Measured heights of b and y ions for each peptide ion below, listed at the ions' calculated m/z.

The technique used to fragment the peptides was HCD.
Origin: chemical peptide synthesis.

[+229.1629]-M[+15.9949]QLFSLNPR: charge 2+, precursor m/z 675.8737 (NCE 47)
1. pk 175.119 63 "y1"
2. pk 272.172 100 "y2"
3. pk 377.206 15 "b1"
4. pk 386.215 13 "y3"
5. pk 499.299 18 "y4"
6. pk 505.264 18 "b2"
7. pk 586.331 16 "y5"
8. pk 618.348 8 "b3"
9. pk 733.399 16 "y6"
10. pk 765.417 3 "b4"
11. pk 846.483 11 "y7"
12. pk 974.542 15 "y8"

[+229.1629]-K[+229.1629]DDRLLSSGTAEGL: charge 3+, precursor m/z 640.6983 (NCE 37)
1. pk 132.102 82 "y1"
2. pk 189.123 81 "y2"
3. pk 294.218 3 "b1 2+"
4. pk 318.166 3 "y3"
5. pk 351.731 20 "b2 2+"
6. pk 409.245 21 "b3 2+"
7. pk 487.295 16 "b4 2+"
8. pk 543.837 4 "b5 2+"
9. pk 587.428 7 "b1"
10. pk 600.379 9 "b6 2+"
11. pk 643.895 5 "b7 2+"
12. pk 687.411 14 "b8 2+"
13. pk 702.455 40 "b2"
14. pk 715.922 46 "b9 2+"
15. pk 766.446 100 "b10 2+"
16. pk 801.964 62 "b11 2+"
17. pk 817.482 18 "b3"
18. pk 866.486 46 "b12 2+"
19. pk 894.996 23 "b13 2+"
20. pk 1218.632 3 "y12"

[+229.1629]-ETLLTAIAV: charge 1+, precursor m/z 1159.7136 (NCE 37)
1. pk 189.123 1 "y2"
2. pk 359.213 44 "b1"
3. pk 460.260 87 "b2"
4. pk 573.345 100 "b3"
5. pk 686.429 70 "b4"
6. pk 787.476 58 "b5"
7. pk 858.513 33 "b6"
8. pk 971.597 8 "b7"
9. pk 1042.635 2 "b8"

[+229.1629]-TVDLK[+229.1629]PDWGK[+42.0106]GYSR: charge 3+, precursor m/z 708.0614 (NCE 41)
1. pk 175.119 35 "y1"
2. pk 262.151 6 "y2"
3. pk 331.218 37 "b1"
4. pk 425.214 3 "y3"
5. pk 430.286 16 "b2"
6. pk 448.225 2 "y7 2+"
7. pk 482.236 10 "y4"
8. pk 508.331 28 "b5 2+"
9. pk 545.313 93 "b3"
10. pk 614.371 50 "b7 2+"
11. pk 652.341 4 "y5"
12. pk 658.397 16 "b4"
13. pk 709.363 16 "y6"
14. pk 732.893 5 "y10 2+"
15. pk 735.922 7 "b9 2+"
16. pk 789.435 15 "y11 2+"
17. pk 820.974 2 "b10 2+"
18. pk 846.949 2 "y12 2+"
19. pk 849.485 6 "b11 2+"
20. pk 895.442 100 "y7"
21. pk 974.533 5 "b13 2+"
22. pk 1010.469 3 "y8"
23. pk 1015.655 3 "b5"
24. pk 1107.522 38 "y9"

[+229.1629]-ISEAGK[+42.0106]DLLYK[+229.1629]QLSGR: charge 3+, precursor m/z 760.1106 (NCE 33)
1. pk 175.119 30 "y1"
2. pk 232.140 14 "y2"
3. pk 319.172 18 "y3"
4. pk 343.254 72 "b1"
5. pk 429.250 11 "b6 2+"
6. pk 430.286 14 "b2"
7. pk 432.257 11 "y4"
8. pk 459.290 5 "y6 2+"
9. pk 486.764 14 "b7 2+"
10. pk 540.822 13 "y7 2+"
11. pk 543.306 7 "b8 2+"
12. pk 559.329 33 "b3"
13. pk 560.315 23 "y5"
14. pk 597.364 9 "y8 2+"
15. pk 630.366 16 "b4"
16. pk 653.906 100 "y9 2+"
17. pk 687.387 9 "b5"
18. pk 711.419 7 "y10 2+"
19. pk 824.983 4 "y12 2+"
20. pk 857.493 8 "b6"
21. pk 860.008 6 "b11 2+"
22. pk 860.501 27 "y13 2+"
23. pk 917.573 7 "y6"
24. pk 925.023 16 "y14 2+"
25. pk 968.539 6 "y15 2+"
26. pk 972.520 48 "b7"
27. pk 1080.636 7 "y7"
28. pk 1085.604 4 "b8"
29. pk 1193.720 3 "y8"
30. pk 1198.688 3 "b9"

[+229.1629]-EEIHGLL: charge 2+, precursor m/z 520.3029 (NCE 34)
1. pk 132.102 2 "y1"
2. pk 245.186 2 "y2"
3. pk 359.213 3 "b1"
4. pk 369.703 70 "b4 2+"
5. pk 398.214 100 "b5 2+"
6. pk 439.266 4 "y4"
7. pk 454.756 10 "b6 2+"
8. pk 488.255 27 "b2"
9. pk 601.339 56 "b3"
10. pk 738.398 8 "b4"
11. pk 795.420 6 "b5"

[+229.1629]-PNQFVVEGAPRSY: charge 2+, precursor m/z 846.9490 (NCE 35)
1. pk 182.081 4 "y1"
2. pk 269.113 7 "y2"
3. pk 327.223 3 "b1"
4. pk 425.214 2 "y3"
5. pk 441.266 38 "b2"
6. pk 522.267 38 "y4"
7. pk 569.324 54 "b3"
8. pk 593.304 9 "y5"
9. pk 650.326 100 "y6"
10. pk 712.896 19 "b11 2+"
11. pk 716.393 69 "b4"
12. pk 756.412 6 "b12 2+"
13. pk 779.368 15 "y7"
14. pk 815.461 69 "b5"
15. pk 878.437 22 "y8"
16. pk 914.530 33 "b6"
17. pk 977.505 18 "y9"
18. pk 1043.572 31 "b7"
19. pk 1100.594 29 "b8"
20. pk 1124.573 21 "y10"
21. pk 1171.631 28 "b9"
22. pk 1252.632 8 "y11"
23. pk 1366.675 8 "y12"